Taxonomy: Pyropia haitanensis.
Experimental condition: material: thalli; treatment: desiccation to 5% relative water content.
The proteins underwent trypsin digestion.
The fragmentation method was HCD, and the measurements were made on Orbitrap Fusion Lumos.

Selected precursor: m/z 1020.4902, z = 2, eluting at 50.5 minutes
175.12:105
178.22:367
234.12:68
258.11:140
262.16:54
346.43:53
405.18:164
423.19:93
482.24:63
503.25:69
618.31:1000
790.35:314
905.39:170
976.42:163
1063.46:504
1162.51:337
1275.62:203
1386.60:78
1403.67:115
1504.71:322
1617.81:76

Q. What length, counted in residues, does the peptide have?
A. A total of 20 residues.

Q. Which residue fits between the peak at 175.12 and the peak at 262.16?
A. The residue mass of serine (S) is 87.03, which matches the gap of 87.04.

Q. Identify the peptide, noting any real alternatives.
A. SSTFITQLVSADGN(+0.98)GPAMSR (confident)

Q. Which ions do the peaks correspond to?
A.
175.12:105 y1
178.22:367 ?
234.12:68 ?
258.11:140 b3-H2O
262.16:54 y2
346.43:53 ?
405.18:164 b4-H2O
423.19:93 b4
482.24:63 ?
503.25:69 ?
618.31:1000 y6
790.35:314 y8
905.39:170 y9
976.42:163 y10
1063.46:504 y11
1162.51:337 y12
1275.62:203 y13
1386.60:78 ?
1403.67:115 y14
1504.71:322 y15
1617.81:76 y16